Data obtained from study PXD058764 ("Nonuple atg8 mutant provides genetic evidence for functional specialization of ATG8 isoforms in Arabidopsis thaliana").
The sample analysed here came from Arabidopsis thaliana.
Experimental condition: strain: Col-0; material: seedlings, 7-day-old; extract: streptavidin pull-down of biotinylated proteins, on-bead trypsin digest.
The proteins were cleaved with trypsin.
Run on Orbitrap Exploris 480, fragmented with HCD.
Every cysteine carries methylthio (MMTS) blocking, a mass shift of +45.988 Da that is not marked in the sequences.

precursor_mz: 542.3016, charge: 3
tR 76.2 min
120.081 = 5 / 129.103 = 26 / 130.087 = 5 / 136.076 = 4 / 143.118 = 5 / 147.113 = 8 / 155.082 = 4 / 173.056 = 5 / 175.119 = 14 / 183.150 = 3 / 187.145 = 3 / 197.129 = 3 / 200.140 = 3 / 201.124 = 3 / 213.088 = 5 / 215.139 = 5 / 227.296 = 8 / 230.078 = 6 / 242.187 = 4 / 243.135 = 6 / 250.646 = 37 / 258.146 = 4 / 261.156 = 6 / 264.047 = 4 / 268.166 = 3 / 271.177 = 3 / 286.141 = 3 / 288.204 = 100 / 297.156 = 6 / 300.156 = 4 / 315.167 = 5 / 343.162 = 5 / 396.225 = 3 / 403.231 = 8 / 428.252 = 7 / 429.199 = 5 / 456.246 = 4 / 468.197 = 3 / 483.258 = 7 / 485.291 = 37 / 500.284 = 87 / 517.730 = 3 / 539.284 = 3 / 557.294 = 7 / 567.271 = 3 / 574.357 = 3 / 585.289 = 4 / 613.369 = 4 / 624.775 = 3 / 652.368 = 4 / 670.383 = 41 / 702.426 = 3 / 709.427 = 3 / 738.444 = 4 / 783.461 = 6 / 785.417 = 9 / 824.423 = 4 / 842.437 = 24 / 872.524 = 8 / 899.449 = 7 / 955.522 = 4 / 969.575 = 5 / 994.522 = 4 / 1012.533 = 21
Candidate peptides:
* IKGEIEIGDGLPDIR [moderate]
* IKGEEIIGDGLPDIR [very low]
These differ by one swap of neighbours.
Precursor neutral mass: 1623.883 Da
Identified fragments (top candidate): 173.056 = int(GD); 175.119 = y1; 213.088 = int(PD); 215.139 = int(EI-CO); 230.078 = int(GDG); 242.187 = b2; 243.135 = int(EI); 250.646 = y4^2; 268.166 = int(GLP); 271.177 = y2-NH3; 286.141 = int(IGD); 288.204 = y2; 297.156 = int(KGE-H2O); 300.156 = int(GEI); 315.167 = int(KGE); 343.162 = int(IGDG); 403.231 = y3; 428.252 = b4; 429.199 = int(GEIE); 483.258 = y4-NH3; 500.284 = y4; 613.369 = y5; 652.368 = b6-H2O; 670.383 = b6; 783.461 = b7; 785.417 = y7; 824.423 = y8-H2O; 842.437 = y8; 994.522 = b10-H2O; 1012.533 = b10